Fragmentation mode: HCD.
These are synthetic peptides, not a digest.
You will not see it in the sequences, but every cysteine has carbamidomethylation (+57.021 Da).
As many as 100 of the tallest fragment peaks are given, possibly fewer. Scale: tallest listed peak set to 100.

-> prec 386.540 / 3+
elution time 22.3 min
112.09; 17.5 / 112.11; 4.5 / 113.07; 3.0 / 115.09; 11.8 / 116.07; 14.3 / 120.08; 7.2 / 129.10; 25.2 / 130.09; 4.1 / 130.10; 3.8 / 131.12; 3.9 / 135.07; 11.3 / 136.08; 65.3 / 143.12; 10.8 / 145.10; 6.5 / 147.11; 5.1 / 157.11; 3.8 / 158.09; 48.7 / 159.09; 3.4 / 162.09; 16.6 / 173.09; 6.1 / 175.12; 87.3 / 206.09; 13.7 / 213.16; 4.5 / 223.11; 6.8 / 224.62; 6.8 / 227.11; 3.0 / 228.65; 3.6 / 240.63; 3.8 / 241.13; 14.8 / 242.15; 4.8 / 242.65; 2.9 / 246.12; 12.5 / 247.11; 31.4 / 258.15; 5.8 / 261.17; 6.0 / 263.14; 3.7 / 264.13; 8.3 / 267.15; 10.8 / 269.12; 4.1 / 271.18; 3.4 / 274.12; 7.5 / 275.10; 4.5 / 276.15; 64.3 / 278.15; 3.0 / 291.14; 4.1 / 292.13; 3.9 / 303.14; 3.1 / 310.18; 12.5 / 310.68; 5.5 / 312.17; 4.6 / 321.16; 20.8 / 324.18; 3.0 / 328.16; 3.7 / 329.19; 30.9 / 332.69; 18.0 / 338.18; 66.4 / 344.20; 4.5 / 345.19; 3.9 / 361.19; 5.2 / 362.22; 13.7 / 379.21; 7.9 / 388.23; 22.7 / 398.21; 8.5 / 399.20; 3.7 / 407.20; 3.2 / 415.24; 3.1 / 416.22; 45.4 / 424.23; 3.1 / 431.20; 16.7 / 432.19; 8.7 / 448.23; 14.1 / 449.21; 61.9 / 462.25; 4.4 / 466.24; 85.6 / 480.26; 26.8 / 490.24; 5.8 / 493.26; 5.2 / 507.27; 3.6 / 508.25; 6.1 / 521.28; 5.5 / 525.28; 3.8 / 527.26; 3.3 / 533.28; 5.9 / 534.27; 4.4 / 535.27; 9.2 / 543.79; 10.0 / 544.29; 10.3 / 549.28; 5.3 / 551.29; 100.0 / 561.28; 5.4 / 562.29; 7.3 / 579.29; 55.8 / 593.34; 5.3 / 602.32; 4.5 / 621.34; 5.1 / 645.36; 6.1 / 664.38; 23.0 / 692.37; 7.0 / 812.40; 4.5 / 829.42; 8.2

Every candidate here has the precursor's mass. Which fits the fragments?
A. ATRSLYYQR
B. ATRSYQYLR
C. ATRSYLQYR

Option C. Matched b and y ions by option: 9 for A, 8 for B and 11 for C.

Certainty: 0.99
Peak identities: 551.29 [a5]; 175.12 [y1]; 466.24 [y3]; 338.18 [y2]; 136.08 [Y immonium]; 449.21 [y3-17]; 579.29 [b5]; 158.09 [y1-17]; 416.22 [b4]; 329.19 [b3]; 664.38 [a6]; 388.23 [a4]; 321.16 [y2-17]; 112.09 [R-17 immonium]; 448.23 [y3-18]; 544.29 [y8^2 isotope]; 543.79 [y8^2]; 535.27 [y8-17^2]; 398.21 [b4-18]; 264.13 [int(QY-28)]; 829.42 [y6]; 562.29 [y4-17]; 692.37 [b6]; 145.10 [a2]; 173.09 [b2]; 508.25 [int(TRSY)]; 258.15 [int(TR)]; 561.28 [b5-18]; 493.26 [y7^2]; 242.15 [int(LQ)]; 312.17 [b3-17]; 812.40 [y6-17]; 292.13 [int(QY)]; 345.19 [int(TRS)]; 157.11 [y1-18]; 399.20 [b4-17]; 159.09 [y1-17 isotope]